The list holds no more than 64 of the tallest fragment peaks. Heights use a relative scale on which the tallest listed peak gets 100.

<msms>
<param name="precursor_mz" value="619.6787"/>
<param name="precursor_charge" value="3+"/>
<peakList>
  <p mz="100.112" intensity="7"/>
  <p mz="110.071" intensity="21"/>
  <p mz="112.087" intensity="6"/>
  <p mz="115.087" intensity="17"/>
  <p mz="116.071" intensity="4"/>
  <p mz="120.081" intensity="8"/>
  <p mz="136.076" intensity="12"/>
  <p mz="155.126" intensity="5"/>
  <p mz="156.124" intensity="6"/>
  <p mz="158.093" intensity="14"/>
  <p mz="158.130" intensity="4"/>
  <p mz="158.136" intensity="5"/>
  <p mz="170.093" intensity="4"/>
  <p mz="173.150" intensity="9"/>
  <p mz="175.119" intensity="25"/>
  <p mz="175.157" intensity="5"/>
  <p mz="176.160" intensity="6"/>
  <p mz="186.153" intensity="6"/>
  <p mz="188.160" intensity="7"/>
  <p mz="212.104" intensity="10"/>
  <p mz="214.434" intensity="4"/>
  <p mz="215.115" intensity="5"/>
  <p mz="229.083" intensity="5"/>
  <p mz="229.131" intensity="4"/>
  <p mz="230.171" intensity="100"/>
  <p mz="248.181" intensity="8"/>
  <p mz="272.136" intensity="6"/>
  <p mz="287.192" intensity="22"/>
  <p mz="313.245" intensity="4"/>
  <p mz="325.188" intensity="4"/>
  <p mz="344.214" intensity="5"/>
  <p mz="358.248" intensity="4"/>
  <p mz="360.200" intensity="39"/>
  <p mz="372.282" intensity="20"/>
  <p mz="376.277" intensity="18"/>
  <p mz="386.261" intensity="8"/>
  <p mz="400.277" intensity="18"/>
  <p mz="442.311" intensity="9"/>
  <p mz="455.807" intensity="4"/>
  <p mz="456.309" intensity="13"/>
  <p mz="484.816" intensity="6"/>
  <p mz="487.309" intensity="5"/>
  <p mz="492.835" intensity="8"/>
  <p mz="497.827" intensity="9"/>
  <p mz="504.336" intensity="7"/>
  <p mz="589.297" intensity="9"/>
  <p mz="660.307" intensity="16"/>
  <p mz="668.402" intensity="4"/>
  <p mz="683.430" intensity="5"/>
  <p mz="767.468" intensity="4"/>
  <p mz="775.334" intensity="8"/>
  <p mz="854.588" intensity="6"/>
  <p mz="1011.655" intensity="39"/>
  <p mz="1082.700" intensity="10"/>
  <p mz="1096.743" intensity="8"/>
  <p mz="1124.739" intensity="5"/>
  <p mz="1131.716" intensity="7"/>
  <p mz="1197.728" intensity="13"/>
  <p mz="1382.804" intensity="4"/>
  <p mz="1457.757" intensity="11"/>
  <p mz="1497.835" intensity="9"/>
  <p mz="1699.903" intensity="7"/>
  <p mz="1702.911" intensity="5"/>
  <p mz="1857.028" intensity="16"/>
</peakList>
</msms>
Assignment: [TMT6plex]-GIPK[TMT6plex]LDDANDAGGR
Assignment confidence: 0.99
Elemental formula: C73[13C]8H135N21[15N]2O26
Calculated monoisotopic mass: 1856.0158 Da
Share of listed intensity explained: 50%
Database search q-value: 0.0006
From protein: DNA topoisomerase 2-alpha (TOP2A, P11388)
Organism: Homo sapiens
Neutral mass: 1856.014 Da
Annotated peaks: imm. R-NH3 = 112.087; y1-NH3 = 158.093; y1 = 175.119; y2-NH3 = 215.115; tag ion = 230.171; y3-NH3 = 272.136; b1 = 287.192; y4 = 360.200; a2 = 372.282; b2 = 400.277; y7 = 660.307; int(PK[TMT6plex]LD) = 683.430; y8 = 775.334; b4 = 854.588; b6 = 1082.700; b7 = 1197.728; b9 = 1382.804; y12 = 1457.757; b10 = 1497.835; prec = 1857.028

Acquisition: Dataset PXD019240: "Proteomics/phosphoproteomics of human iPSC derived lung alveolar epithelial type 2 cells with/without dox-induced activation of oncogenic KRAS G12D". The sample was prepared from Homo sapiens. Proteins were proteolysed with trypsin. The experiment used Q Exactive HF-X as its mass spectrometer. Fragment m/z values are singly charged equivalents where a charge could be assigned, and as recorded otherwise.